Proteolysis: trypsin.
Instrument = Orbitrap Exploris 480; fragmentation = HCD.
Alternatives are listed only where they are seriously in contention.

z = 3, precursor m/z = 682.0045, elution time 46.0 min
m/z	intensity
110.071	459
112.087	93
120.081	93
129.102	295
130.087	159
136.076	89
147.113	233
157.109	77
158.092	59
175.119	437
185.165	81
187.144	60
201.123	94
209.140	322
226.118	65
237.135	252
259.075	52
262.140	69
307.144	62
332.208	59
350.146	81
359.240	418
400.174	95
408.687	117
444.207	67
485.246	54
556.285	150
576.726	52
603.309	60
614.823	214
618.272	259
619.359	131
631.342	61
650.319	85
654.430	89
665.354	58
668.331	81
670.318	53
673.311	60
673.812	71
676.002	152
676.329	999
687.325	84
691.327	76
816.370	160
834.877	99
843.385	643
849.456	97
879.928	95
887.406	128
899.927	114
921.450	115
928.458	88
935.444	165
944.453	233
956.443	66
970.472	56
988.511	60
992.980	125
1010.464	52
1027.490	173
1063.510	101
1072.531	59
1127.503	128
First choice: REAQAMEALGNNREDLAR
Chance of being right: 0.99
Modifications: none
Molecular formula: C81H138N30O30S
Calculated monoisotopic mass: 2042.9916 Da
Precursor error: +0.0 ppm
Intensity explained: 52%
Backbone bonds with an ion: 11 of 17
Observed mass: 2042.992 Da
Residues the ladder does not order: A3-Q4, L9-R13, E14-D15
Explained peaks:
m/z 676.329: prec-17^3
m/z 843.385: b_15^2
m/z 175.119: y_1
m/z 359.240: y_3
m/z 944.453: y_17^2
m/z 614.823: y_11^2
m/z 1027.490: y_9-17
m/z 935.444: b_17^2
m/z 816.370: b_7
m/z 676.002: prec-18^3
m/z 556.285: b_5
m/z 887.406: b_8
m/z 408.687: b_7^2
m/z 899.927: b_16^2
m/z 834.877: b_15-17^2
m/z 400.174: b_7-17^2
m/z 879.928: y_16^2
m/z 112.087: R-17 immonium
m/z 687.325: b_6
m/z 157.109: y_1-18
m/z 444.207: b_8^2
m/z 603.309: y_5
m/z 158.092: y_1-17
m/z 970.472: y_8-17
m/z 485.246: b_4